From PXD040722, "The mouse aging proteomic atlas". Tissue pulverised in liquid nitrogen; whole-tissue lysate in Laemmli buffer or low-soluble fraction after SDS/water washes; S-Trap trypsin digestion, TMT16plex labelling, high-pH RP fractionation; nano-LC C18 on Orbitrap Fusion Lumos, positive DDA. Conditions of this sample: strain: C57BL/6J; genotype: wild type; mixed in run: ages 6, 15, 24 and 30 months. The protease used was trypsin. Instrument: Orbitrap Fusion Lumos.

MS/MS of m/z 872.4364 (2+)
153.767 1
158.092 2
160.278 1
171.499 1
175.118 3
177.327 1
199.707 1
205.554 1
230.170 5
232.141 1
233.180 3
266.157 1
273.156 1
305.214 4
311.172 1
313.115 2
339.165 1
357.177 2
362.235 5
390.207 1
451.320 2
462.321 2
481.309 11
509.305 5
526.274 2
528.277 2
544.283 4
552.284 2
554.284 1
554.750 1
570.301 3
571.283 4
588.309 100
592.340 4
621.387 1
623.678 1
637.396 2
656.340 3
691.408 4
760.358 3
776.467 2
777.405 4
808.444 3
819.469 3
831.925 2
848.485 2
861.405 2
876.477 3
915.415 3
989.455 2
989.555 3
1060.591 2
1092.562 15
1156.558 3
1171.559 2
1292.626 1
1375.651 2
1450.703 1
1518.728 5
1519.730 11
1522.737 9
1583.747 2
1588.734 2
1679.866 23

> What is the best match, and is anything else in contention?
[TMTpro]-GFM[Oxidation]VQTGDPTGTGR
Probability: 99%
Also possible: n/a

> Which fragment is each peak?
158.092 y1-NH3, 175.118 y1, 232.141 y2, 305.214 whole tag, 357.177 int. PTGT, 362.235 b1, 390.207 y4, 481.309 a2, 509.305 b2, 570.301 y6-H2O, 571.283 y6-NH3, 588.309 y6, 592.340 b3-CH4SO, 656.340 b3, 691.408 b4-CH4SO, 760.358 y8, 819.469 b5-CH4SO, 861.405 y9, 989.455 y10, 1092.562 b8-CH4SO, 1156.558 b8

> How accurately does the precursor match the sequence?
Calculated m/z 872.4364 implies an error of 0.0 ppm.

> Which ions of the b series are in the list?
b1, b2, b3 and b8.